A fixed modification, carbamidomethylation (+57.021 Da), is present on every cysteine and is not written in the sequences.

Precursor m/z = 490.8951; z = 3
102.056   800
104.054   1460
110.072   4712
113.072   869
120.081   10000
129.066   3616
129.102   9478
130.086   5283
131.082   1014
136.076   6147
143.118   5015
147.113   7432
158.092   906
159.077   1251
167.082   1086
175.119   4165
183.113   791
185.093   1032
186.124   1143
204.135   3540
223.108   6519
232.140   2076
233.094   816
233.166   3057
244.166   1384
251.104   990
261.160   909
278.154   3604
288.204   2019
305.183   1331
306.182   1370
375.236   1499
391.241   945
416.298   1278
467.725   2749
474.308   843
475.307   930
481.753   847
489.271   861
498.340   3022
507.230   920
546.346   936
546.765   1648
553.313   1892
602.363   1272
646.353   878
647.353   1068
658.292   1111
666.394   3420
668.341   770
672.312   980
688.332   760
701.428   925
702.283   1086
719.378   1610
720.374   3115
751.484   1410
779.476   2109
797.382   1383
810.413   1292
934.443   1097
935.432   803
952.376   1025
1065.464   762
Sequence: GASYGTHENYLMK
Assignment confidence: 0.99
Other contenders: none
Molecular formula: C64H95N17O21S
Theoretical neutral mass: 1469.6609 Da
Matched intensity: 37%
Bond coverage: 8 of 12
Taxon: Streptomyces peucetius
Measured neutral mass: 1469.663 Da
Residues the ladder does not order: G1-A2, S3-Y4, G5-T6, N9-Y10
Labelled peaks:
mz,ion
102.056,imm E
104.054,imm M
110.072,imm H
129.066,b2
129.102,y1-H2O
130.086,y1-NH3
136.076,imm Y
147.113,y1
278.154,y2
391.241,y3
467.725,y7^2
546.765,y9^2
668.341,y5
797.382,y6
934.443,y7

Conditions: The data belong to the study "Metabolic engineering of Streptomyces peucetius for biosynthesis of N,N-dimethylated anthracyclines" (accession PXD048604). The sample under study is from Streptomyces peucetius subsp. caesius. Proteins were cut into peptides with trypsin. Fragment spectra were generated by HCD and measured on Q Exactive HF.